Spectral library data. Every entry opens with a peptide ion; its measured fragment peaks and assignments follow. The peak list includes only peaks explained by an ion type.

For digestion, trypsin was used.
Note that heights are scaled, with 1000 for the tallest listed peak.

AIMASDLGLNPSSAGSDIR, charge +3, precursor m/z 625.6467
- 86.096 [612] imm. L/I
- 104.051 [193] imm. M
- 157.132 [307] a2
- 159.080 [166] AS internal
- 175.116 [314] y1
- 185.127 [249] b2
- 212.102 [138] NP internal
- 260.089 [111] GSD internal
- 286.140 [110] DLG internal
- 288.202 [1000] y2
- 316.161 [193] b3
- 490.266 [83] y4
- 530.262 [83] y5-NH3
- 547.287 [250] y5
- 618.323 [167] y6
- 705.373 [249] y7
- 741.371 [83] b8-H2O
- 774.401 [83] y8-H2O
- 792.388 [415] y8
- 871.423 [110] y9-H2O
- 872.402 [110] y9-NH3
- 889.444 [637] y9
Probability: 99%